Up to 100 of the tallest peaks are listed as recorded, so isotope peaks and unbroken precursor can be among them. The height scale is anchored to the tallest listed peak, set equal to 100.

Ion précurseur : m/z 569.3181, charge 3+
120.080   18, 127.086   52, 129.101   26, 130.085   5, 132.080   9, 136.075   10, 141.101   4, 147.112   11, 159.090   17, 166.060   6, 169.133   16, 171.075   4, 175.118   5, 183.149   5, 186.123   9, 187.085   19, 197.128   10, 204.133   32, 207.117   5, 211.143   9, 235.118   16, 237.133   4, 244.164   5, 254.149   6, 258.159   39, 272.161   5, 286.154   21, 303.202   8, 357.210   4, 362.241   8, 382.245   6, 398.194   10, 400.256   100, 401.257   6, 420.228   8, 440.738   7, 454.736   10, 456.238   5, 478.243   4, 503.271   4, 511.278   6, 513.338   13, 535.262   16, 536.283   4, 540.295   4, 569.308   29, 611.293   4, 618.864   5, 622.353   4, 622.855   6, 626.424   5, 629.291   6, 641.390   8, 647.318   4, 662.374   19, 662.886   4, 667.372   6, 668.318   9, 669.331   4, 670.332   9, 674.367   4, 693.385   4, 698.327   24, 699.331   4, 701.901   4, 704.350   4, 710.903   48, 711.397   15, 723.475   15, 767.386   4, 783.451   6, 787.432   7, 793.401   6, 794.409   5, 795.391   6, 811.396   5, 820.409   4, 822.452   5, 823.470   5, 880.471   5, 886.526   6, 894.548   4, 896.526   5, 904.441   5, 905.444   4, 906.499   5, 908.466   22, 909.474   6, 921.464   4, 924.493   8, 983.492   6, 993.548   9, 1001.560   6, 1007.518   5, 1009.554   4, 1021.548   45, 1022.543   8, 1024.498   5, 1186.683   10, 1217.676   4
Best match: VWPHK[Carbamidomethyl]DYPLIPVGK
Estimated confidence: fairly confident
Molecular formula: C83H124N20O19 | Mass error: -1.6 ppm | Intensity explained: 44% | Bond coverage: 12 of 13 | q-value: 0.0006 | Protein match: Catalase (Cat, P24270) | Taxon: Mus musculus | Observed mass: 1704.932 Da
Matched peaks: 147.112 is y1, 204.133 is y2, 303.202 is y3, 400.256 is y4, 513.338 is y5, 626.424 is y6, 723.475 is y7, 362.241 is y7 2+, 1001.560 is y9, 1186.683 is y10, 662.374 is y11 2+, 710.903 is y12 2+, 286.154 is b2, 820.409 is b6, 129.101 is y1-H2O, 130.085 is y1-NH3, 186.123 is y2-H2O, 382.245 is y4-H2O, 701.901 is y12-H2O 2+, 258.159 is a2, 254.149 is int. PVG, 535.262 is int. PHK[Carbamidomethyl]D, 698.327 is int. PHK[Carbamidomethyl]DY, 136.075 is Imm-Y, 159.090 is Imm-W, 401.257 is y4 isotope, 699.331 is int. PHK[Carbamidomethyl]DY isotope

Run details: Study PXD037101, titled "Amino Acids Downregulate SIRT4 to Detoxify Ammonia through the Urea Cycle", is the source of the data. The sample was prepared from Mus musculus. The sample: material: liver; extract: carbamyl-lysine peptide immunoenrichment. The proteins were cleaved with trypsin. Spectra from Orbitrap Fusion Lumos, fragmentation method HCD.